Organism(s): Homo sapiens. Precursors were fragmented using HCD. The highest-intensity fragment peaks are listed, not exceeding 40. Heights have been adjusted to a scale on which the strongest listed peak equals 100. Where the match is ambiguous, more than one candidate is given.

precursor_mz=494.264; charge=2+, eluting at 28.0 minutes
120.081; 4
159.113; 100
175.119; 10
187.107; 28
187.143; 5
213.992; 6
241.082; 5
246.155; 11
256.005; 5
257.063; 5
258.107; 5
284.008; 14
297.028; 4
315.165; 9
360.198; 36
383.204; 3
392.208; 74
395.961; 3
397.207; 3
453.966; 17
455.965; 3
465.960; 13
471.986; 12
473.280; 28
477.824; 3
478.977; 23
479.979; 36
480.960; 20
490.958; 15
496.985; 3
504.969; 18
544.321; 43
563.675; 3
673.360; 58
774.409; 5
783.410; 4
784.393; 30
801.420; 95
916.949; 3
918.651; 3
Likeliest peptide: SVQEALNAR
Assignment confidence: firm
Competing matches: nothing close
Formula: C40H70N14O15 | Monoisotopic mass: 986.5145 Da | Share of listed intensity explained: 70% | Source protein: Cytosolic carboxypeptidase 1 (AGTPBP1, Q9UPW5) | Species: Homo sapiens | Neutral mass: 986.513 Da | Order not fixed by the main ion series: S1-V2
Peak identities:
- 175.12: y1 +R
- 246.16: y2 +A
- 360.20: y3 +N
- 473.28: y4 +L
- 544.32: y5 +A
- 673.36: y6 +E
- 801.42: y7 +Q
- 187.11: b2 +SV
- 315.17: b3 +Q
- 783.41: y7-H2O
- 784.39: y7-NH3
- 392.21: y7-H2O++
- 159.11: a2
- 258.11: QE internal